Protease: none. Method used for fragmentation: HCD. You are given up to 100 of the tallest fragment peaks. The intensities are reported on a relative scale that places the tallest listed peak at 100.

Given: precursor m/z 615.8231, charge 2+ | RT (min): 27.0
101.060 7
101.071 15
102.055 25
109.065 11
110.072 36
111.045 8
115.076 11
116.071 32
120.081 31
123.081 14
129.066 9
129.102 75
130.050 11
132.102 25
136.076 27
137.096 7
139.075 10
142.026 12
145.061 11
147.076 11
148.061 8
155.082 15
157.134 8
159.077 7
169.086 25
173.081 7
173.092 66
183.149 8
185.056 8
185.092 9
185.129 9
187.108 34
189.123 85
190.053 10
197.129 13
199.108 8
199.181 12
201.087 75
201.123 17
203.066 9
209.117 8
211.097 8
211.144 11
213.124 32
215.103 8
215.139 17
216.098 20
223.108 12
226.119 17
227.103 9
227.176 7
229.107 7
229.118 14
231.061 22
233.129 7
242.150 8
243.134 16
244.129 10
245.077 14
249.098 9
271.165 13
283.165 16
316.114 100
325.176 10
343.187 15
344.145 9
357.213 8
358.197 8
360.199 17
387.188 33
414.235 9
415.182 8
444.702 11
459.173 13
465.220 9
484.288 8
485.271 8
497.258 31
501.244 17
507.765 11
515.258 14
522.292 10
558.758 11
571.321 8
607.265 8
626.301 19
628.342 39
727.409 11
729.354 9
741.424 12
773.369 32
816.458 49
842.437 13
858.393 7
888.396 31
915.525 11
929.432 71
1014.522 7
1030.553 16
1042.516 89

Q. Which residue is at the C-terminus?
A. That is glycine (G).

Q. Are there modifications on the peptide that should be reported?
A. No modification to report.

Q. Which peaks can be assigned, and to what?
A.
316.114  b3
1042.516  b11
189.123  y2
201.087  b2
929.432  b10
173.092  a2
816.458  y9
387.188  a4
102.055  imm(E)
226.119  int. VGS-H2O
1030.553  y11
741.424  y8-H2O
915.525  y10
244.129  int. VGS
465.220  b10²⁺
344.145  int. EDV
242.150  int. GAI
415.182  b4
1014.522  a11
858.393  b9

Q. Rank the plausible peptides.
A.
1. AEDVGSNKGAIIG (0.99)